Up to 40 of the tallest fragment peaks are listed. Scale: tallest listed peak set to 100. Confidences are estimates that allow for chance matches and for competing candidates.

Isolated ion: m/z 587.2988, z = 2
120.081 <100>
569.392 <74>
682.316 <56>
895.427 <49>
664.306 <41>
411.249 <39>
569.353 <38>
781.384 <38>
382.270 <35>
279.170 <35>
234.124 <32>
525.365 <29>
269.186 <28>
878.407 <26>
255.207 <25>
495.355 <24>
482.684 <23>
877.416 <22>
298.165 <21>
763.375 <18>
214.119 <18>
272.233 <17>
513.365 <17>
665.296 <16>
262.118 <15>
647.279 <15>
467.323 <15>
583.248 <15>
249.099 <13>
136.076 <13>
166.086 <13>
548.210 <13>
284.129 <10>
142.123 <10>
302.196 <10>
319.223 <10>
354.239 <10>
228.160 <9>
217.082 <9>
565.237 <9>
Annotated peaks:
- F immonium, 120.081
- b6, 682.316
- b8, 895.427
- b6-H2O, 664.306
- b7, 781.384
- y2, 279.170
- NF-CO internal, 234.124
- b8-NH3, 878.407
- b8-H2O, 877.416
- b7-H2O, 763.375
- VN internal, 214.119
- b6-NH3, 665.296
- NF internal, 262.118
- b5, 583.248
- b2-NH3, 249.099
- TD internal, 217.082
- b5-H2O, 565.237
Interpretation: QHTDTVVNFL, probability 90%
PTMs: none
Error: +0.4 ppm
Matched intensity: 51%
Bond coverage: 4 of 9
Protein: Transformation/transcription domain-associated protein (TRRAP, Q9Y4A5)
Residues: 2092-2101
Protein's organism: Homo sapiens
Measured neutral mass: 1172.583 Da

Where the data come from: The sample originates from Homo sapiens. Conditions of this sample: extract: HLA-I bound peptides (immunoprecipitation). The workflow contained no protease digestion step. The instrument was Orbitrap Fusion Lumos, and the fragmentation method was HCD.